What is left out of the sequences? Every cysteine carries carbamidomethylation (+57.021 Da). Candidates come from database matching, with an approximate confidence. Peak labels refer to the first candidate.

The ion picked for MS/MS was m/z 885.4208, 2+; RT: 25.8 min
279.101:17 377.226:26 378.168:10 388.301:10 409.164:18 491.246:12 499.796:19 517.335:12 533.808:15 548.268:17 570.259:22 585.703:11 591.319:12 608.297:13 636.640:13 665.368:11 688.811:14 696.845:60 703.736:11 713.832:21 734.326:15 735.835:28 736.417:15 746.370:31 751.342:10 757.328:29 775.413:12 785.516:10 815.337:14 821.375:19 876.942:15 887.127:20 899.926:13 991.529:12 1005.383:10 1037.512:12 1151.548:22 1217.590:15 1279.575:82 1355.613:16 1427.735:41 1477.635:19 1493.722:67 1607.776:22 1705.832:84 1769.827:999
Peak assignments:
- 517.335: y4
- 1279.575: y11
- 696.845: y12 2+
- 746.370: y13 2+
- 279.101: b2
- 378.168: b3
- 491.246: b4
- 548.268: b5
- 734.326: b7
- 775.413: y6-H2O
- 1427.735: y13-CH4SO
- 1477.635: b13-H2O
- 1769.827: precursor
Proposed sequence: YDVLGADDQEM[+15.9949]ELKK
ID confidence: high
Modifications: oxidation on M11 | Formula: C75H120N18O29S | Precursor mass error: +4.6 ppm | Share of listed intensity explained: 67% | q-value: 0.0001 | Order not fixed by the main ion series: Y1-D2, A6-D7, D8-M11, E12-K15

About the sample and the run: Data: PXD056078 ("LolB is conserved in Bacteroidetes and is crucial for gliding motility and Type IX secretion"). Organism: Flavobacterium johnsoniae. The peptides come from proteins digested with trypsin. MS/MS acquired on timsTOF Pro.